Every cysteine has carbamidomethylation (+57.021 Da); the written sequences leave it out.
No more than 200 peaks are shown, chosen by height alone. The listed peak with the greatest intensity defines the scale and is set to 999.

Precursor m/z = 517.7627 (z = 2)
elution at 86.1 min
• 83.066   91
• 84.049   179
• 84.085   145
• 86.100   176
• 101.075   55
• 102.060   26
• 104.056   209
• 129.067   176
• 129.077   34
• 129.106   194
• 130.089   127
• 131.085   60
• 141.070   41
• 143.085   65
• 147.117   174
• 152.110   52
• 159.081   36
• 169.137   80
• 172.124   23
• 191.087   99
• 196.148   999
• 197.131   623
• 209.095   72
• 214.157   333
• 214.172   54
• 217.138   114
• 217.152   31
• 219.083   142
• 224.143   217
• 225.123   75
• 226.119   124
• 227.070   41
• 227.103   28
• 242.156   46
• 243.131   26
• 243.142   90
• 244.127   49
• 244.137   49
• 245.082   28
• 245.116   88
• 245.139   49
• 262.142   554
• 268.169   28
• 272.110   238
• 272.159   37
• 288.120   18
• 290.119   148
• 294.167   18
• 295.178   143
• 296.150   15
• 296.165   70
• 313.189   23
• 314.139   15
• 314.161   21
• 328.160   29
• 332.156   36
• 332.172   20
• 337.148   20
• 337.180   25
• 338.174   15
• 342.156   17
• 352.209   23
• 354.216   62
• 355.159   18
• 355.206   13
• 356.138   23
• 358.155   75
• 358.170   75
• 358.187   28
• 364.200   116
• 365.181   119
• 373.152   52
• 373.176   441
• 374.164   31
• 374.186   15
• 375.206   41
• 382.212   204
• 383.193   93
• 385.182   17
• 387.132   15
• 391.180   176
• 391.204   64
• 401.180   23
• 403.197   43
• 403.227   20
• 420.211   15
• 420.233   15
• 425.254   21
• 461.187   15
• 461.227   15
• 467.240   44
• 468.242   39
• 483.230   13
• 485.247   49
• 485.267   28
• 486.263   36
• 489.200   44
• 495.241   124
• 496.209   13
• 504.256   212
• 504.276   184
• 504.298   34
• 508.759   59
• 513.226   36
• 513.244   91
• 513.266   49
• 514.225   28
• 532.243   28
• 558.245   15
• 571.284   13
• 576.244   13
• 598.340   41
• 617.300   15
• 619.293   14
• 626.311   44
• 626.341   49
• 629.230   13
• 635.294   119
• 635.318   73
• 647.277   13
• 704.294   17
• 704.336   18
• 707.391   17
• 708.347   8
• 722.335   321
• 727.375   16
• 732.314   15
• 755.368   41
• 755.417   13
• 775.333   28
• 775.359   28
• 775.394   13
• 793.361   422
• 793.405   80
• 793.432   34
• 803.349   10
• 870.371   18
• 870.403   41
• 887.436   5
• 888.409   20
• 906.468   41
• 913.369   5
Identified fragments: y2 (262.142) | y3 (391.180) | y4 (504.276) | y5 (635.318) | y6 (722.335) | y7 (793.361) | y8 (906.468) | b2 (242.156) | b3 (313.189) | b8 (888.409) | y1-NH3 (130.089) | y2-H2O (244.127) | y2-NH3 (245.116) | y3-H2O (373.176) | y3-NH3 (374.164) | y4-H2O (486.263) | y5-H2O (617.300) | y6-H2O (704.336) | y7-H2O (775.359) | b2-H2O (224.143) | b2-NH3 (225.123) | b3-H2O (295.178) | b3-NH3 (296.165) | b4-H2O (382.212) | b4-NH3 (383.193) | b5-H2O (513.244) | b6-H2O (626.341) | b7-H2O (755.368) | b8-H2O (870.403) | a2 (214.157) | precursor-H2O 2+ (508.759) | int(ASM-H2O) (272.110) | int(ASM) (290.119) | M immonium (104.056)
Top hit: QIASMLEDK [very high]
PTMs: none
Chemical formula: C43H75N11O16S
Theoretical neutral mass: 1033.5114 Da
Backbone bonds with an ion: 8 of 8
Protein's organism: Helicobacter pylori
Precursor neutral mass: 1033.511 Da

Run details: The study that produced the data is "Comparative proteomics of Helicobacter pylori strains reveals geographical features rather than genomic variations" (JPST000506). The sample: organism: Helicobacter pylori. Enzymatic digestion was performed using trypsin.